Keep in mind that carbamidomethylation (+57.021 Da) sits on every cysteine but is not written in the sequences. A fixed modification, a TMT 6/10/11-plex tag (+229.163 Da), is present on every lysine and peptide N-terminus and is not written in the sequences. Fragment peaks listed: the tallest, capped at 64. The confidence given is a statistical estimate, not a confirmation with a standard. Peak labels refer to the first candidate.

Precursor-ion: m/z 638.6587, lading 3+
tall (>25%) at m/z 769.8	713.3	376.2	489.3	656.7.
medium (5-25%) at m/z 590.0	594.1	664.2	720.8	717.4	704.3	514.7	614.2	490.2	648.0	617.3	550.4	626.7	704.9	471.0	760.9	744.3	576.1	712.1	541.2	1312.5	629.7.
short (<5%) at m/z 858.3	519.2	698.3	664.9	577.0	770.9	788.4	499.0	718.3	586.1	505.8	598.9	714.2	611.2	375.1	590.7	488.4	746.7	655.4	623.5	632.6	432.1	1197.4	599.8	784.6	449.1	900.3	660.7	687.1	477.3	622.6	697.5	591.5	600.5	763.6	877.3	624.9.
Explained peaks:
mz,ion
376.2,y1
432.1,b2
489.3,y2
490.2,y2 isotope
514.7,b9-H3PO4 2+
519.2,b3
576.1,b4
590.0,b10-H2O 2+
656.7,b11 2+
664.2,b12-H3PO4 2+
698.3,y11 2+
704.3,b12-H2O 2+
713.3,b12 2+
717.4,y4
718.3,y4 isotope
720.8,b13-H3PO4 2+
744.3,b6
769.8,b13 2+
788.4,y5
858.3,b7
1197.4,b10
1312.5,b11
Peptide: DSSGPANS[+79.9663]TADLLK
Match confidence: 85%
Other possibilities: DSSGPANST[+79.9663]ADLLK (10%)
PTMs: phosphorylation on S8 | Elemental formula: C72[13C]8H135N18[15N]2O31P | Theoretical neutral mass: 1912.9549 Da | Mass error: -0.3 ppm | Explained intensity: 74% | From protein: Tensin-1 (TNS1, Q9HBL0) | Species: Homo sapiens | Precursor neutral mass: 1912.954 Da | Order not fixed by the main ion series: D1-S2, P5-A6, S8-T9

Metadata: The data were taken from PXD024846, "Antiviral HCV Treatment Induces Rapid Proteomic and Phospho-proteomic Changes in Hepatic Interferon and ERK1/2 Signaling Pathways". This sample is of Homo sapiens origin. Experimental condition: material: liver biopsy; clinical group: chronic hepatitis C virus infection; treatment: before and after direct-acting antiviral therapy mixed in TMT plex. Run on Orbitrap Fusion. Low-resolution MS/MS; allow 0.5 m/z on fragment masses.